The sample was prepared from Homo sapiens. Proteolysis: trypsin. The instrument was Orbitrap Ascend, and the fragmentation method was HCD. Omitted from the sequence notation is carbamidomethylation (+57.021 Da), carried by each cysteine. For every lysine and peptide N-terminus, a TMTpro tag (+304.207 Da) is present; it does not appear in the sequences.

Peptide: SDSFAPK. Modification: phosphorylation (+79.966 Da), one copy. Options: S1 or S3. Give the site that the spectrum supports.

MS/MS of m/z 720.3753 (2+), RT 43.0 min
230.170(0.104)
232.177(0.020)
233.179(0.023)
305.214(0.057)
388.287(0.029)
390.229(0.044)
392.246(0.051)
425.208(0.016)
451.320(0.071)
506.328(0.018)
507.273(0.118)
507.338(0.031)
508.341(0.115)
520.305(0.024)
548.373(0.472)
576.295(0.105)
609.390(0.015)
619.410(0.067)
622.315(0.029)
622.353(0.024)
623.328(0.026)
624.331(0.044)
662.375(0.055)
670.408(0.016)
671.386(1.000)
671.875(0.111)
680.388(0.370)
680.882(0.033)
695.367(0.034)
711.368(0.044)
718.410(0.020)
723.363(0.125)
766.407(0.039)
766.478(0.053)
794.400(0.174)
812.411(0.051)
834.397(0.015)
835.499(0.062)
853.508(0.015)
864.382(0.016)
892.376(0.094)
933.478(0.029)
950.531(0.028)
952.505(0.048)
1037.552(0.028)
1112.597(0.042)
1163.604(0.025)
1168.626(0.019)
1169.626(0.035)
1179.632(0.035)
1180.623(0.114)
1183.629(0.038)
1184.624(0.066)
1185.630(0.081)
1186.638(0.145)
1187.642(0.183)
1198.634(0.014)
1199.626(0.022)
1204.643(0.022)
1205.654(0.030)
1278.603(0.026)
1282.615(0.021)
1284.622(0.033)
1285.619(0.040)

Site assignment: S3 (SDS(+79.97)FAPK). S3 fits b1 at 392.246, b2 at 507.273 and y5 at 933.478; the alternative, S1, fails to.

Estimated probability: 0.99
Ions assigned:
671.386  prec-H3PO4++
548.373  y2
794.400  b5-H3PO4
723.363  b4-H3PO4
507.273  b2
576.295  b3-H3PO4
892.376  b5
451.320  y1
619.410  y3
835.499  y5-H3PO4
305.214  cleaved tag
766.478  y4
392.246  b1
711.368  prec-H2O++
933.478  y5
950.531  y6-H3PO4
864.382  a5